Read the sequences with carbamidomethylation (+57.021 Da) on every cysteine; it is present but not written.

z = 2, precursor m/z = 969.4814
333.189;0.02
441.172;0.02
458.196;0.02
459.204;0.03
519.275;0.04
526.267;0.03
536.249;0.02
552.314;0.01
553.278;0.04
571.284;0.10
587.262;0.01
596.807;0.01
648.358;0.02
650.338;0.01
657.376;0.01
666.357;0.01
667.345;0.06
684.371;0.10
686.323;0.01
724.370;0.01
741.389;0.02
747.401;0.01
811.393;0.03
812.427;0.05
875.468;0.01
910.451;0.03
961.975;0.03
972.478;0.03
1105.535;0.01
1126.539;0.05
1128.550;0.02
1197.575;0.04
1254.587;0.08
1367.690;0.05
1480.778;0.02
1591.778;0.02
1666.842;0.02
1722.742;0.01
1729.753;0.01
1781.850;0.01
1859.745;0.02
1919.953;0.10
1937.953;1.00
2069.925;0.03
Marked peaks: 333.189 y_3 | 441.172 b_5-NH3 | 458.196 b_5 | 553.278 b_6-H2O | 571.284 b_6 | 666.357 b_7-H2O | 667.345 b_7-NH3 | 684.371 b_7 | 724.370 b_8-NH3 | 741.389 b_8 | 811.393 y_7 | 812.427 b_9 | 910.451 y_8 | 1126.539 y_10 | 1197.575 y_11 | 1254.587 y_12 | 1367.690 y_13 | 1480.778 y_14 | 1591.778 y_15-NH3 | 1937.953 p
Matches:
  ASNGQIIGASEVYESVSAR 90%
Formula: C81H132N24O31 | Theoretical neutral mass: 1936.9490 Da | Precursor mass error: -0.4 ppm | Explained intensity: 77% | Bond coverage: 8 of 18 | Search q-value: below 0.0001 | Source protein: DUF1508 domain-containing protein (Fjoh_4207, A5FC54) | Position in protein: 71-89 | Measured neutral mass: 1936.948 Da

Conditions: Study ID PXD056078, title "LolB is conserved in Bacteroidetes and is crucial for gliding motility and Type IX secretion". The sample was taken from Flavobacterium johnsoniae. The protease here was trypsin. Tandem mass spectra were obtained on timsTOF Pro.